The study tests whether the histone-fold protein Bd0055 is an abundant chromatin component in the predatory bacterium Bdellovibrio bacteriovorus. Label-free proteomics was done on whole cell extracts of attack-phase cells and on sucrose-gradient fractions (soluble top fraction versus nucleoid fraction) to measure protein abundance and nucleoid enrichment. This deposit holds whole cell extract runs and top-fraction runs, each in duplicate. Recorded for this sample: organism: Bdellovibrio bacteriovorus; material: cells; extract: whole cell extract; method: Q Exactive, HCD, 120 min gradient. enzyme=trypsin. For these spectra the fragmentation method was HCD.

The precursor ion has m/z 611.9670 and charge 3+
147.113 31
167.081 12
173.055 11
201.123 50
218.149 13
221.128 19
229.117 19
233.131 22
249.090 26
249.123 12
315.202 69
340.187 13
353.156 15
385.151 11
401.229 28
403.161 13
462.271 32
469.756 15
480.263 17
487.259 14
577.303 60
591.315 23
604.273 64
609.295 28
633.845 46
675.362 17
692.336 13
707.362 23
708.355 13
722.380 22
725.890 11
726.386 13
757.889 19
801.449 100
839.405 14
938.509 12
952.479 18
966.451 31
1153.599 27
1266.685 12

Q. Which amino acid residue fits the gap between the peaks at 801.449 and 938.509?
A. A gap of 137.060 fits histidine (H), residue mass 137.059.

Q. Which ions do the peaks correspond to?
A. [(147.113, "y1 +K"), (218.149, "y2 +A"), (315.202, "y3 +P"), (462.271, "y4 +F"), (591.315, "y5 +E"), (801.449, "y7 +PI"), (401.229, "y7^2"), (938.509, "y8 +H"), (469.756, "y8^2"), (1153.599, "y11 +GGT"), (577.303, "y11^2"), (1266.685, "y12 +I"), (633.845, "y12^2"), (707.362, "y13^2 +M(+15.99)"), (757.889, "y14^2 +T"), (173.055, "b2 +GD"), (201.123, "y2-NH3"), (675.362, "y13-CH4SO^2"), (725.890, "y14-CH4SO^2"), (403.161, "b4-H2O"), (221.128, "internal FT-CO"), (249.090, "internal TM(+15.99)"), (249.123, "internal FT"), (340.187, "internal PIE"), (353.156, "internal GGTH"), (726.386, "y14-CH4SO^2+i")]

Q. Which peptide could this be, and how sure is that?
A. GDFTM(+15.99)IGGTHPIEFPAK
Posterior probability: 99%

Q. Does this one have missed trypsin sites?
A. There are none.

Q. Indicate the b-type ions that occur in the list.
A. b2.

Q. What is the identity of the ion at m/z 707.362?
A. m/z: 707.362 | Ion: y13^2 | Description: the last 13 residues (MIGGTHPIEFPAK), charge 2+